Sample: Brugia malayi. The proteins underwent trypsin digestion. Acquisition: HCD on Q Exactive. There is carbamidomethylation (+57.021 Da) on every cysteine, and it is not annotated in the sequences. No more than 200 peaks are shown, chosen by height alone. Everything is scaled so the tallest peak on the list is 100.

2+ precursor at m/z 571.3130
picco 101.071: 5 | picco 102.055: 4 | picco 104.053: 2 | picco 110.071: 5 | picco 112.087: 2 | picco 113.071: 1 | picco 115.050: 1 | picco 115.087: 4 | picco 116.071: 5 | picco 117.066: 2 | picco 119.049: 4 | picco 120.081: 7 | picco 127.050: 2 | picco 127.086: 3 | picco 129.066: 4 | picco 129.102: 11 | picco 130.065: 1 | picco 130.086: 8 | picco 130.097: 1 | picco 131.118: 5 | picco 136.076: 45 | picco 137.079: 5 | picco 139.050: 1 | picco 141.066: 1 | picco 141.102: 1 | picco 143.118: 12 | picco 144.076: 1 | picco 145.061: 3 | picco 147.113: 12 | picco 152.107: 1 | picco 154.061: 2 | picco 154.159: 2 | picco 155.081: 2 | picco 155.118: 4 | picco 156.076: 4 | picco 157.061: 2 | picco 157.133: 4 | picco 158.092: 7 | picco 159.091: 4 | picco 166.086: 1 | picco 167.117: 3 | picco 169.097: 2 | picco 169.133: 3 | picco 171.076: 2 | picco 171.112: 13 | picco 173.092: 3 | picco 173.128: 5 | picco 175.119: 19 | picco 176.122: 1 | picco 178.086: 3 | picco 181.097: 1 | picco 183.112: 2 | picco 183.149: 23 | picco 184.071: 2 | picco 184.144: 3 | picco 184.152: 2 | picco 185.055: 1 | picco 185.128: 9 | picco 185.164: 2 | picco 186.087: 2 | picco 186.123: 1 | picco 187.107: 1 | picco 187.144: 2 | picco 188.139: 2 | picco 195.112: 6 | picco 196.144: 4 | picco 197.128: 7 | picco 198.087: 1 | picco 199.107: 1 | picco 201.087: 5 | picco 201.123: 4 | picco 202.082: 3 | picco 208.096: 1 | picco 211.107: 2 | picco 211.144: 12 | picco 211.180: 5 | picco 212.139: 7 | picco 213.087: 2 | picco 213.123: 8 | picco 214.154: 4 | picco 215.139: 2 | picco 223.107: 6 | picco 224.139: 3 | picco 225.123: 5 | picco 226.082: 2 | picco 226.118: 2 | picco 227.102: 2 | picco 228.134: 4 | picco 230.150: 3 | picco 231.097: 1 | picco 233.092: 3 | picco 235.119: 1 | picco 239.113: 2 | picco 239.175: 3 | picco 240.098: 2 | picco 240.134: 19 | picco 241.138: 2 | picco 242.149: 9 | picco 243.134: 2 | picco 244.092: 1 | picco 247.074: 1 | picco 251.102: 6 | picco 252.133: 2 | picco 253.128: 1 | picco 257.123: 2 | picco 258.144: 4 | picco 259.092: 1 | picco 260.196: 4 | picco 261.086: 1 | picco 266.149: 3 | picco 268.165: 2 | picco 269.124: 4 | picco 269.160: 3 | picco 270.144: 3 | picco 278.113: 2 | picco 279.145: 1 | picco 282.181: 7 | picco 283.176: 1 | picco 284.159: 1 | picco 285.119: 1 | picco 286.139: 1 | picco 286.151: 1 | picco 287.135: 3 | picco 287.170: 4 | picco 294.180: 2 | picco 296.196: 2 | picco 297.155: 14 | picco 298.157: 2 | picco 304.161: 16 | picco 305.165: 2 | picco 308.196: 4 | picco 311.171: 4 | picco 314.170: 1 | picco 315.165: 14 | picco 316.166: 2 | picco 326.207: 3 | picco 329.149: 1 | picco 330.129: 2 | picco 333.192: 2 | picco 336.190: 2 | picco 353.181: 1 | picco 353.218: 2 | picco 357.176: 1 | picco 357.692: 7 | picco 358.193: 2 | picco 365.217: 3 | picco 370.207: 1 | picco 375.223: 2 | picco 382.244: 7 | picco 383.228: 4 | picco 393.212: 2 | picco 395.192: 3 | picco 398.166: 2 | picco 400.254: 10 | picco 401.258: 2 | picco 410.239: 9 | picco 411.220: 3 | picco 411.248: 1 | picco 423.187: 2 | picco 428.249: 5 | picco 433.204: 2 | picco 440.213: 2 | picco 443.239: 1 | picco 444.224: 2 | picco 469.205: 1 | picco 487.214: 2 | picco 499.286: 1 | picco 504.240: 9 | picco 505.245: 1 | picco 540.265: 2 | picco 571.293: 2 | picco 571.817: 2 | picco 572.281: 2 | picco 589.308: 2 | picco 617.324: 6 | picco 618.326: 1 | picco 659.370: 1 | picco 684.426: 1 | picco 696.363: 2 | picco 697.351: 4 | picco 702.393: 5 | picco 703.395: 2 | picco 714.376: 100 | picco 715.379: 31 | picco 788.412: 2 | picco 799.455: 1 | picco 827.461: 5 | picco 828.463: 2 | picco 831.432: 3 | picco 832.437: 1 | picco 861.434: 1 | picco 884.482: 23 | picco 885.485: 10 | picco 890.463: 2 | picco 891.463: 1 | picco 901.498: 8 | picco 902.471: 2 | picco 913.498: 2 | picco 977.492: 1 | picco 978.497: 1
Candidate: GSIGLPIAEER (confidence 99%)
Calculated monoisotopic mass: 1140.6139 Da
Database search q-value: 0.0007
From protein: Bm5991 (Bm5991, A0A0H5S752)
Protein positions: 6-16
Taxon: Brugia malayi
Identified fragments: 102.06 [Imm-E] | 112.09 [Imm-R-NH3] | 117.07 [a2] | 127.05 [b2-H2O] | 145.06 [b2] | 158.09 [y1-NH3] | 175.12 [y1] | 176.12 [y1 iso1] | 230.15 [a3] | 240.13 [b3-H2O] | 241.14 [b3-H2O iso1] | 258.14 [b3] | 268.17 [internal-GLP] | 282.18 [internal-PIA] | 286.15 [y2-H2O] | 287.14 [y2-NH3] | 287.17 [a4] | 297.16 [b4-H2O] | 298.16 [b4-H2O iso1] | 304.16 [y2] | 305.17 [y2 iso1] | 314.17 [internal-IAE] | 315.17 [b4] | 316.17 [b4 iso1] | 330.13 [internal-AEE] | 357.69 [y6 2+] | 358.19 [y6 2+ iso1] | 400.25 [a5] | 401.26 [a5 iso1] | 410.24 [b5-H2O] | 411.22 [internal-PIAE] | 428.25 [b5] | 433.20 [y3] | 487.21 [y4-NH3] | 499.29 [y9 2+] | 504.24 [y4] | 505.25 [y4 iso1] | 540.27 [internal-PIAEE] | 617.32 [y5] | 618.33 [y5 iso1] | 696.36 [y6-H2O] | 697.35 [y6-NH3] | 714.38 [y6] | 715.38 [y6 iso1] | 827.46 [y7] | 828.46 [y7 iso1] | 884.48 [y8] | 885.49 [y8 iso1]